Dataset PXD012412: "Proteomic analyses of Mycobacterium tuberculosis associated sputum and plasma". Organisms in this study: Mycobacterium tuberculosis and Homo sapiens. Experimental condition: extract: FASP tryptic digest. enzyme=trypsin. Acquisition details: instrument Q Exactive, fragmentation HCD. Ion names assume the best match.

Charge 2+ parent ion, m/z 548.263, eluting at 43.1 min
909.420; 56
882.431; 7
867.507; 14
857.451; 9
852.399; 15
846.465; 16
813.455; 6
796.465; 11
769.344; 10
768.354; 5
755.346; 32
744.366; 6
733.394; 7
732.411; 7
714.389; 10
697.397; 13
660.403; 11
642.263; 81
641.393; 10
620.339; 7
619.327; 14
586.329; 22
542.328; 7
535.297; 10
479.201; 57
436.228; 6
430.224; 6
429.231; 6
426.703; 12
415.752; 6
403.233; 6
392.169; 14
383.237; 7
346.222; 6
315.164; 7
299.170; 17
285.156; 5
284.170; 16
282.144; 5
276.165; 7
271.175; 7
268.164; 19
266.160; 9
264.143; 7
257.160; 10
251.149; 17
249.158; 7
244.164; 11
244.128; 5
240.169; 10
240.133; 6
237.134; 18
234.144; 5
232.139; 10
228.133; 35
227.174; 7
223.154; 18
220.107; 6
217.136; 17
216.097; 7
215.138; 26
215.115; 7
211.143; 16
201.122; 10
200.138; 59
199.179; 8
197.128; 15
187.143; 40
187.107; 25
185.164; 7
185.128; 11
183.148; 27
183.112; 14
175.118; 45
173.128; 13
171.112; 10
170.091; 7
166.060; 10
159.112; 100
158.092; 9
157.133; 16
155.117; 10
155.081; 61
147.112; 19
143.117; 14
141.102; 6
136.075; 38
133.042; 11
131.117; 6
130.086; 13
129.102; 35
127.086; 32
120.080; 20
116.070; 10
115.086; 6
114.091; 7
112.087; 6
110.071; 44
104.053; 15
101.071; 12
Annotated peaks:
159.112 → a(2)+
642.263 → y(5)+
479.201 → y(4)+
909.420 → y(8)+
175.118 → y(1)+
136.075 → immonium Y
755.346 → y(6)+
187.107 → b(2)+
268.164 → internal-GPL
852.399 → y(7)+
392.169 → y(3)+
426.703 → y(7)++
133.042 → immonium C(cam)
158.092 → y(1)-NH3+
112.087 → immonium R-NH3
244.128 → b(3)+
Best hit: SVGPLYSGC[Carbamidomethyl]R
Probability: 99%
Chemical formula: C46H74N14O15S
Calculated monoisotopic mass: 1094.5179 Da
Intensity explained: 32%
Cleavages seen: 7 of 9
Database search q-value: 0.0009
Source protein: Mucin-16 (MUC16, Q8WXI7)
Taxon: Homo sapiens
Precursor neutral mass: 1094.511 Da
Peptide ends: one end was not made by the enzyme
Stretches of unproven order: S1-V2, G8-C9